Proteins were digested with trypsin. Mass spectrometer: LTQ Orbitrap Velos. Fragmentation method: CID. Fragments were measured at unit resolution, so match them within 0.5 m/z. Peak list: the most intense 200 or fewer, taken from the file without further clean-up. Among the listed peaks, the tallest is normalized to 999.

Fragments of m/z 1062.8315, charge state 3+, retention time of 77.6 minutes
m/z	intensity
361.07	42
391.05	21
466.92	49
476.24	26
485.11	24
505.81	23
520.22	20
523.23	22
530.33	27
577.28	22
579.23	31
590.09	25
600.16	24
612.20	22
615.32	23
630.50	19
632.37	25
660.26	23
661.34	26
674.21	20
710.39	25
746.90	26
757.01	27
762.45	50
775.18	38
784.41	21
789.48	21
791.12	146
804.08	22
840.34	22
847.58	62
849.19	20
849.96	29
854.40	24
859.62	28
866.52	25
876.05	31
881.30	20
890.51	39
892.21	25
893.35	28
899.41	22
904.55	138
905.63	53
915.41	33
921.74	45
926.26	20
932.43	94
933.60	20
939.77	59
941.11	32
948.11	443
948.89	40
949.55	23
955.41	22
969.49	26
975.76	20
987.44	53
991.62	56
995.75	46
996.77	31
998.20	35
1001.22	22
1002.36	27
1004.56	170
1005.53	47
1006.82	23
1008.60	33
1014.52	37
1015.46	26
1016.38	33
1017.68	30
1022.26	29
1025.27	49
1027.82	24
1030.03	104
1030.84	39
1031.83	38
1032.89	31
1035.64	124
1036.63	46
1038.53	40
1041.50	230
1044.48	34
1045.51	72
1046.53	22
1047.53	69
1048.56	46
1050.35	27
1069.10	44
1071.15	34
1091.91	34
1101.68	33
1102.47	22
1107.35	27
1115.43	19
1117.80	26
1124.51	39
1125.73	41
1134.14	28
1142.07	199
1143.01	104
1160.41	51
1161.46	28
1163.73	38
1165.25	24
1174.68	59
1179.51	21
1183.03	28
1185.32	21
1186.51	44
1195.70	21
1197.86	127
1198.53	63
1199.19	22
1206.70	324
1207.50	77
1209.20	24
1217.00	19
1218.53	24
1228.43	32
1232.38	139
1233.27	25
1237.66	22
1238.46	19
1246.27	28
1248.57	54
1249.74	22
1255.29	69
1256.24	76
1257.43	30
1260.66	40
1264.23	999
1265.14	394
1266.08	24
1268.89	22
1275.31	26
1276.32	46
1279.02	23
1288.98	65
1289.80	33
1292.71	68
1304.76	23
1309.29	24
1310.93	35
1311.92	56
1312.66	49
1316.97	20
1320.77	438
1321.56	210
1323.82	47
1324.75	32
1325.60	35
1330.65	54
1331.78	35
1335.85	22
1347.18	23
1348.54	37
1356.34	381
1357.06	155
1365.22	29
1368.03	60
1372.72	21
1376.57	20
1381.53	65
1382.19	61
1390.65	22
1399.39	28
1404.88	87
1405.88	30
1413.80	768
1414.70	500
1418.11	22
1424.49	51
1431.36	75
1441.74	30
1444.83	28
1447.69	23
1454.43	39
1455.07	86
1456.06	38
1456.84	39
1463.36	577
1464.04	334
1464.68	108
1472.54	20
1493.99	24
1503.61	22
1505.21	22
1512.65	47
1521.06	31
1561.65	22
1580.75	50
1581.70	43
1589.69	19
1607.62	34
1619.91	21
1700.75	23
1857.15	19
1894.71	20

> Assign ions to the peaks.
577.28 → y_5
932.43 → y_8 +KIN
1047.53 → y_9 +D
1580.75 → y_14
791.12 → y_14++
948.11 → y_17++ +SNI
1004.56 → y_18++ +I
1142.07 → y_20++ +M[Oxidation]Q
1206.70 → y_21++ +E
1264.23 → y_22++ +D
1320.77 → y_23++ +L
1356.34 → y_24++ +A
1413.80 → y_25++ +D
1463.36 → y_26++ +V
361.07 → b_3 +NM[Oxidation]V
476.24 → b_4 +D
660.26 → b_6 +AL
1179.51 → b_10
1197.86 → y_21-H2O++
1404.88 → y_25-H2O++ or y_12-H2O
933.60 → y_8 13C
1048.56 → y_9 13C
1581.70 → y_14 13C

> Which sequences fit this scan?
NM[Oxidation]VDALDEM[Oxidation]QISNIGTYVIDKINADDEK (confidence 0.99)

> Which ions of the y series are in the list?
y5, y8, y9, y14, y17, y18, y20, y21, y22, y23, y24, y25 and y26.